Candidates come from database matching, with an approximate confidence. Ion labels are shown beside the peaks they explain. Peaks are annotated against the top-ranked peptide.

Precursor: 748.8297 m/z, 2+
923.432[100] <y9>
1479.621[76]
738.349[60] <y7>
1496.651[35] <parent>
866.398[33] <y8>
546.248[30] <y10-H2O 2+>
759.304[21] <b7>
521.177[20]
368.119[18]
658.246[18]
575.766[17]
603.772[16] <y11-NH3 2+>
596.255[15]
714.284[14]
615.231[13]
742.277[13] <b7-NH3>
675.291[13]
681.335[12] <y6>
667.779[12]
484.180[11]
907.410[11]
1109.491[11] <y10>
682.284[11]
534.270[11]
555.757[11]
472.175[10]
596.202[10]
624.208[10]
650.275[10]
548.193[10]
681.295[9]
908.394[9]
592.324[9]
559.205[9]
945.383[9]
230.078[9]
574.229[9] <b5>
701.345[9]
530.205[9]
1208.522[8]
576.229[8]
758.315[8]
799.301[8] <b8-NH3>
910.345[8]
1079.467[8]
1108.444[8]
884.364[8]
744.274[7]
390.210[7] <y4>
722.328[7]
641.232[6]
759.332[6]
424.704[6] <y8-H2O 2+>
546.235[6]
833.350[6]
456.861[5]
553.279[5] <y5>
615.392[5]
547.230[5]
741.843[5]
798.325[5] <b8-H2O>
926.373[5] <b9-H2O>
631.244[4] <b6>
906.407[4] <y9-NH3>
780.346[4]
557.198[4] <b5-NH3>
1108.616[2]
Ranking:
* TGDNWGQGQYGASR	almost certain, 99%
PTMs: none
Elemental formula: C62H89N21O23
Calculated mass: 1495.6440 Da
Explained intensity: 43%
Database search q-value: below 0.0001
Measured neutral mass: 1495.645 Da
Stretches of unproven order: T1-N4, G11-R14

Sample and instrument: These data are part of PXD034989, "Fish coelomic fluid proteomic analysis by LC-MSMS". Cleaved with trypsin. These spectra were measured on timsTOF Pro.